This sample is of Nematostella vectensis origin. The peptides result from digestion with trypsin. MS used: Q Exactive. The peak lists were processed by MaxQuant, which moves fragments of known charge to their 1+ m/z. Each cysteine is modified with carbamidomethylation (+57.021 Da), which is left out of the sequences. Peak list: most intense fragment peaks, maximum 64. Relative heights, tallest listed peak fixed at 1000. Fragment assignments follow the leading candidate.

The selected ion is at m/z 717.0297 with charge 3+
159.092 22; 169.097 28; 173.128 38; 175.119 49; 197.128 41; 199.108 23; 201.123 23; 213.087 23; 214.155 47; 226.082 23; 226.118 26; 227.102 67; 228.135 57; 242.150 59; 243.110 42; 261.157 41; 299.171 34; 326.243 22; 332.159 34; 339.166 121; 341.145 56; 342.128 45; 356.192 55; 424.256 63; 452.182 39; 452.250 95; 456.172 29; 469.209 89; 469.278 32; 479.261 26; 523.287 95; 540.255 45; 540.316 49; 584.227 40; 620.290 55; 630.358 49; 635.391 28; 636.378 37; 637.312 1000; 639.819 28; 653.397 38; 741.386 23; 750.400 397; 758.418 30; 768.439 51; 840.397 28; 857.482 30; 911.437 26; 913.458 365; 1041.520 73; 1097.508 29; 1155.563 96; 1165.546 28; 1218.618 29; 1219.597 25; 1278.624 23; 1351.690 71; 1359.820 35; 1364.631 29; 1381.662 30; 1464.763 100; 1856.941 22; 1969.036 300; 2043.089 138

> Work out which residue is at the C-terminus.
Arginine (R).

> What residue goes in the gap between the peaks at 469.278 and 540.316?
Between the peaks lies a gap of 71.038, matching alanine (A), for which the residue mass is 71.037.

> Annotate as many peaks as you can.
* 175.119 = y1
* 540.255 = y4
* 637.312 = y5
* 750.400 = y6
* 913.458 = y7
* 1041.520 = y8
* 1155.563 = y9
* 1381.662 = y11
* 242.150 = b2
* 356.192 = b3
* 469.278 = b4
* 540.316 = b5
* 653.397 = b6
* 620.290 = y5-NH3
* 1364.631 = y11-NH3
* 339.166 = b3-NH3
* 452.250 = b4-NH3
* 523.287 = b5-NH3
* 635.391 = b6-H2O
* 636.378 = b6-NH3
* 1218.618 = b11-H2O
* 1219.597 = b11-NH3
* 214.155 = a2
* 169.097 = internal PA
* 199.108 = internal PE-CO
* 213.087 = internal DP
* 227.102 = internal PE
* 228.135 = internal LN
* 243.110 = internal NQ
* 299.171 = internal NLA
* 332.159 = internal PAY
* 341.145 = internal PEN
* 342.128 = internal DPE
* 456.172 = internal DPEN

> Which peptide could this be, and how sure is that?
QLNLAIDPENQYLPAYMR
Reliability: very high

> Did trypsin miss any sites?
Missed cleavages: none.